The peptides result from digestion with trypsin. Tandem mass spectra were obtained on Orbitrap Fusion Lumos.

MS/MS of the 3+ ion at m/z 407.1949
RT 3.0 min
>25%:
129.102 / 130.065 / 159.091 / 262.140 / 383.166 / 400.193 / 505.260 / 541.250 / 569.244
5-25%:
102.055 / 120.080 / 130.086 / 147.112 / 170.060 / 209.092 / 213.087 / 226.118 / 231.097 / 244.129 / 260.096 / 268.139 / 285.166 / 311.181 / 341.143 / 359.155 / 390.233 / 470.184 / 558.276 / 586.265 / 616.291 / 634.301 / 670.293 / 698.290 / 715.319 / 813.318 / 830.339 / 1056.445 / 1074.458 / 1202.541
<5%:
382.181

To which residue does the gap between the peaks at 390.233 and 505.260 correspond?
The difference is 115.027, which corresponds to aspartate (D), residue mass 115.027.

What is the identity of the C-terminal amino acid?
That is lysine (K).

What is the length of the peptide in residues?
9 residues in total.

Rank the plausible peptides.
  QRDWEDKDK | 99%

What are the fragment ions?
129.10: y(1)-H2O | 400.19: b(3) | 383.17: b(3)-NH3 | 262.14: y(2) | 505.26: y(4) | 159.09: imm W | 569.24: b(4)-NH3 | 558.28: a(4) | 130.09: y(1)-NH3 | 147.11: y(1) | 586.27: b(4) | 102.06: imm E | 244.13: y(2)-H2O | 813.32: b(6)-NH3 | 390.23: y(3) | 1056.45: b(8)-NH3 | 830.34: b(6) | 616.29: y(5)-H2O | 359.16: int. DKD | 268.14: b(2)-NH3 | 698.29: b(5)-NH3 | 634.30: y(5) | 715.32: b(5) | 285.17: b(2) | 382.18: b(3)-H2O

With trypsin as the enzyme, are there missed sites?
The enzyme failed to cut after R2 and K7, giving a count of 2.

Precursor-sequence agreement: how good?
That is an error of 0.0 ppm, since the calculated m/z is 407.1949.

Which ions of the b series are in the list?
b2, b3, b4, b5 and b6.